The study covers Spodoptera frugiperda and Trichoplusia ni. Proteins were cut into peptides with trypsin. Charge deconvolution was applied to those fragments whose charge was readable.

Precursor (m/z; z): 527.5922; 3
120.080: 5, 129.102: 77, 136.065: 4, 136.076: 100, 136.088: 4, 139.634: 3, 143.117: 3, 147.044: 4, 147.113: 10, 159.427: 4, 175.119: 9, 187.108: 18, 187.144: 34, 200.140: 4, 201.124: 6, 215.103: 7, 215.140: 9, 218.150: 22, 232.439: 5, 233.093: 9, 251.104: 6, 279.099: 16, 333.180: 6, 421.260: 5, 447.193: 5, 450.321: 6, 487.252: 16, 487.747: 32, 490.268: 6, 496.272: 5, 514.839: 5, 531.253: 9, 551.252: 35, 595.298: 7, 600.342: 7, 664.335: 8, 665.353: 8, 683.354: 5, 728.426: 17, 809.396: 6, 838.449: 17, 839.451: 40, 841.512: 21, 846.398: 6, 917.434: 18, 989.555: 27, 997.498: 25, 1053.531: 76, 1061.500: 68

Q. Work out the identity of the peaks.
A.
mz,ion
147.113,y1 +K
218.150,y2 +A
333.180,y3 +D
551.252,y5 +M[Oxidation]A
664.335,y6 +I
1061.500,y10
531.253,y10++
595.298,y11++ +K
279.099,b2 +YD
846.398,b7
917.434,b8 +A
129.102,y1-H2O
200.140,y2-H2O
201.124,y2-NH3
487.252,y5-CH4SO
997.498,y10-CH4SO
251.104,a2
447.193,DAIM[Oxidation] internal
136.076,immonium Y

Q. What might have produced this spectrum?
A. YDLKPNDAIM[Oxidation]ADAK (0.99)